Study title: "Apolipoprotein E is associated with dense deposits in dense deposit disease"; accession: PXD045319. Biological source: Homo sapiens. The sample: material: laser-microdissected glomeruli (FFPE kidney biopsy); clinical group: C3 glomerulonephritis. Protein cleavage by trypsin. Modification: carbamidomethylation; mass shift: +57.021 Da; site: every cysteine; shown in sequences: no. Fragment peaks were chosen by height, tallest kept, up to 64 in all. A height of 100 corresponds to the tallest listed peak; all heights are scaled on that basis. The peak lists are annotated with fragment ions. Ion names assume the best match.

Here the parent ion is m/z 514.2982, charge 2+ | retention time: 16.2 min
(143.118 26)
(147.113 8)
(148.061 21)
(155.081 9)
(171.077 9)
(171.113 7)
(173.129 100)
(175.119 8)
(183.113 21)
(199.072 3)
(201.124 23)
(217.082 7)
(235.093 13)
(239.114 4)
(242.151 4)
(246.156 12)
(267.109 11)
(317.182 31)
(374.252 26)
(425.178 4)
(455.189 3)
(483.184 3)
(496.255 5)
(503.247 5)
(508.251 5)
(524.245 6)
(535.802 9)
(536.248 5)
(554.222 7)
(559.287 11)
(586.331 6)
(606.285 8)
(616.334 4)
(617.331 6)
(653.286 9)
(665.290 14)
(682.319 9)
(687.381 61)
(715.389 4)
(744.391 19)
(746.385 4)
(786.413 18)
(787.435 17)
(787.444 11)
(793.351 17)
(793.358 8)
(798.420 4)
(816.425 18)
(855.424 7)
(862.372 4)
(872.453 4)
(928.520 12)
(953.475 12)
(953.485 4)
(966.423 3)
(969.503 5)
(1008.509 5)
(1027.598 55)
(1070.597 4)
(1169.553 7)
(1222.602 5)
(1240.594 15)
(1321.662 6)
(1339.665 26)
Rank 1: not identified
Precursor neutral mass: 1026.582 Da